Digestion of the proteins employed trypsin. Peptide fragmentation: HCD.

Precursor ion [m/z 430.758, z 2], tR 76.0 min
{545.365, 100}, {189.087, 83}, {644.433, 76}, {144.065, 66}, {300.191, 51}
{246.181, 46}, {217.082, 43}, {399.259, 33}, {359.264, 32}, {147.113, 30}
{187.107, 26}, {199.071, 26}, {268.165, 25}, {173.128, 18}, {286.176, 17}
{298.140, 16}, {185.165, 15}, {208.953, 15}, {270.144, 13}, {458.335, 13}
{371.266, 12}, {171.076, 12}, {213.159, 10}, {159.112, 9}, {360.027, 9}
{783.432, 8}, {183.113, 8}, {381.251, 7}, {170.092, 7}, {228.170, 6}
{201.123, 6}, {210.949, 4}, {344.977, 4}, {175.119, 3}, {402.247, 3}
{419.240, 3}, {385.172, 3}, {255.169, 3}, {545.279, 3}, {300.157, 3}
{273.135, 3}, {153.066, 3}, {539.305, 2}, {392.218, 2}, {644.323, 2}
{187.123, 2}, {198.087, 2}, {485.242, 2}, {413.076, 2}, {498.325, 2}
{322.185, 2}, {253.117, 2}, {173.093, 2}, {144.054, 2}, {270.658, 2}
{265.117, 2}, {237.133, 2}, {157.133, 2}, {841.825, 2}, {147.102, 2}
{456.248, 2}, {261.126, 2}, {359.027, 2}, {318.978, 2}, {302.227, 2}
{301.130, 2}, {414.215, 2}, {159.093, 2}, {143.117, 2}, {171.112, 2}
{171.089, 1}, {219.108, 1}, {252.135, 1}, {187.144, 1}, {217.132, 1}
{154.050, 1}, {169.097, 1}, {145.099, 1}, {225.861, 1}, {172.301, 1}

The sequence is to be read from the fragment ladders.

The precursor is at m/z 430.758, its charge is 2+, and its neutral mass is 859.501 Da.

Beginning at water plus a proton (19.018), read the y ions from the C-terminus:
y1 147.113: +128.095 = K
y2 246.181: +99.068 = V
y3 359.264: +113.083 = L/I
y4 458.335: +99.071 = V
y5 545.365: +87.030 = S
y6 644.433: +99.068 = V
Beyond the last y ion, up to the whole peptide (MH+): 216.08 = possibly D + T, or E + S

Result: [216.08 Da]VSVLVK, incomplete where a mass is shown. Leu and Ile weigh the same, so both are written L.

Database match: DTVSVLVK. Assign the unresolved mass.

216.08: DT, 216.075 by calculation
The whole peptide comes to 859.501 Da, against 859.501 measured.

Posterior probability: 99%
Peak assignments: y1 = 147.113 | internal VS-CO = 159.112 | internal VS-H2O = 169.097 | internal TV-CO = 173.128 | internal TV-H2O = 183.113 | internal VL-CO = 185.165 | internal VS = 187.107 | a2 = 189.087 | b2-H2O = 199.071 | internal TV = 201.123 | internal VL = 213.159 | b2 = 217.082 | y2-H2O = 228.170 | y2 = 246.181 | internal VSV-H2O = 268.165 | internal VSV = 286.176 | b3-H2O = 298.140 | internal SVL = 300.191 | y3 = 359.264 | b4-H2O = 385.172 | internal VSVL = 399.259 | y4 = 458.335 | y5 = 545.365 | y6 = 644.433